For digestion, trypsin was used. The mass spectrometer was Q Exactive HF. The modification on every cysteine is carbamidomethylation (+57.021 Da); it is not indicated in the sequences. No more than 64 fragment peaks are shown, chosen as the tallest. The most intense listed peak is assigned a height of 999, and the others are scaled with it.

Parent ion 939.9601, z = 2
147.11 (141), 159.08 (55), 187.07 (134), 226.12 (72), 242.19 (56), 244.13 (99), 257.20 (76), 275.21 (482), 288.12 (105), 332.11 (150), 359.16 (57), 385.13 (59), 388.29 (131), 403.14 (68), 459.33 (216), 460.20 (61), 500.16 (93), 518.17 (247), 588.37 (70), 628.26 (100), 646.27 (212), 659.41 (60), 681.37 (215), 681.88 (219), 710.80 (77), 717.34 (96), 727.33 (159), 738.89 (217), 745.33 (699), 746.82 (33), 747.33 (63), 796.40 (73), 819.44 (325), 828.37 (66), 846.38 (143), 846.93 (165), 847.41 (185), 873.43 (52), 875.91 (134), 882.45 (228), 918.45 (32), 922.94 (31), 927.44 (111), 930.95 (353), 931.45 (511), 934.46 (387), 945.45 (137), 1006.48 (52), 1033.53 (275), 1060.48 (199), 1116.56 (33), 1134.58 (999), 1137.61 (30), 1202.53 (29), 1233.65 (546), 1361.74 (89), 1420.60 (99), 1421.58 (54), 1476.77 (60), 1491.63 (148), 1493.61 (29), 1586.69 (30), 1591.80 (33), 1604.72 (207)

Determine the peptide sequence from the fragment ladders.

The neutral mass is 1877.906 Da for the 2+ precursor at m/z 939.9601.

y ladder (C-terminus first), start = water + proton (19.018):
y1 147.11: +128.09 = K
y2 275.21: +128.10 = K
y3 388.29: +113.08 = L/I
y4 459.33: +71.04 = A
y5 588.37: +129.04 = E
y6 659.41: +71.04 = A
y7 819.44: +160.03 = C(+57.02)
y8 934.46: +115.02 = D
y9 1033.53: +99.07 = V
y10 1134.58: +101.05 = T
y11 1233.65: +99.07 = V
y12 1361.74: +128.09 = K
y13 1476.77: +115.03 = D
y14 1591.80: +115.03 = D
Subtracting the last y ion from MH+: 287.11 = a gap consistent with T + W

b series, N-terminal residue first, counted from a proton (1.007):
b? 187.07: +186.06 = a gap consistent with W, or A + D, or E + G
b? 288.12: +101.05 = T
b? 403.14: +115.02 = D
b? 518.17: +115.03 = D
b? 646.27: +128.10 = K
b? 745.33: +99.06 = V
b? 846.38: +101.05 = T
b? 945.45: +99.07 = V
b? 1060.48: +115.03 = D
b? 1420.60: +360.12 = an unresolved gap
b? 1491.63: +71.03 = A
b? 1604.72: +113.09 = L/I
From the final b ion to the full peptide (MH+, water subtracted): 256.18 = possibly K + K

These singly charged ions give only part of the sequence: [gap 186.06]TDDKVTVDCAEALKK. Any L could be I.

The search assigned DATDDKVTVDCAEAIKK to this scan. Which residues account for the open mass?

The gap of 186.06 is DA, calculated 186.064.
Peptide mass: 1877.904 Da (calculated).

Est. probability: 99%
What each peak is: 147.11 (y1) | 159.08 (a2) | 187.07 (b2) | 242.19 (int IK) | 244.13 (int DK) | 257.20 (y2-H2O) | 275.21 (y2) | 288.12 (b3) | 332.11 (int TDD) | 359.16 (int DDK) | 385.13 (b4-H2O) | 388.29 (y3) | 403.14 (b4) | 459.33 (y4) | 460.20 (int TDDK) | 500.16 (b5-H2O) | 518.17 (b5) | 588.37 (y5) | 628.26 (b6-H2O) | 646.27 (b6) | 659.41 (y6) | 681.37 (y12++) | 681.88 (y12++ 13C) | 710.80 (b13++) | 717.34 (a7) | 727.33 (b7-H2O) | 738.89 (y13++) | 745.33 (b7) | 796.40 (y14++) | 819.44 (y7) | 828.37 (b8-H2O) | 846.38 (b8) | 846.93 (y15++) | 882.45 (y16++) | 927.44 (b9-H2O) | 930.95 (precursor-H2O++) | 931.45 (precursor-NH3++) | 934.46 (y8) | 945.45 (b9) | 1033.53 (y9) | 1060.48 (b10) | 1116.56 (y10-H2O) | 1134.58 (y10) | 1233.65 (y11) | 1361.74 (y12) | 1420.60 (b13) | 1476.77 (y13) | 1491.63 (b14) | 1586.69 (b15-H2O) | 1591.80 (y14) | 1604.72 (b15)